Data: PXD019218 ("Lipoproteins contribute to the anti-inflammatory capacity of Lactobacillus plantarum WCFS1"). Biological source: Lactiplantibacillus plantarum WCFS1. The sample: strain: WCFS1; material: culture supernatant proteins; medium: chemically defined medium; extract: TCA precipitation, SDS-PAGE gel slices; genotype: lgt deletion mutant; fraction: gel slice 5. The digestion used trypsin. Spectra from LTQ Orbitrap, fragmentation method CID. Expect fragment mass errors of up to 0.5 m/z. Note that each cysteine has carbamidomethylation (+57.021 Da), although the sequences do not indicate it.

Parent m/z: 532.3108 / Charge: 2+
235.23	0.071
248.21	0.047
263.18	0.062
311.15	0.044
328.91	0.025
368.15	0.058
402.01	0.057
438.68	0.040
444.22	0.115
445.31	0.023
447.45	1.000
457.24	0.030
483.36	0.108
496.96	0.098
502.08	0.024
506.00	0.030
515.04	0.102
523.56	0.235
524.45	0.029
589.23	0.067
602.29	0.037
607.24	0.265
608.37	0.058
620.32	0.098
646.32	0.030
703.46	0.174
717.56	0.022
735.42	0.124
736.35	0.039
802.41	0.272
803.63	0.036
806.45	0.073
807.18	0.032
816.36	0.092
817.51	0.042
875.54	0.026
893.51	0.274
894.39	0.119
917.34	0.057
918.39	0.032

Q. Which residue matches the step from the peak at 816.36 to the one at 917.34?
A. Gap: 100.98 | Match: threonine (T) | Residue mass: 101.05

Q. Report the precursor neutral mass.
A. Evaluating 2 × (m/z − 1.00728) gives 1062.607 Da.

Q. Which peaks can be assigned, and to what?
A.
y2+ 248.21
y4+ 444.22
y5+ 607.24
y6+ 735.42
y6++ 368.15
y7+ 806.45
y8+ 893.51
y8++ 447.45
y9++ 496.96
b5+ 457.24
b6+ 620.32
b8+ 816.36
b9+ 917.34
y5-H2O+ 589.23
y8-H2O+ 875.54
b4-H2O+ 311.15
b6-H2O+ 602.29
precursor-H2O++ 523.56
y4+ isotope 445.31
y5+ isotope 608.37
y6+ isotope 736.35
b8+ isotope 817.51
y8+ isotope 894.39
b9+ isotope 918.39

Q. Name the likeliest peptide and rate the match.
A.
#1 AVSAKYPVTK - 99%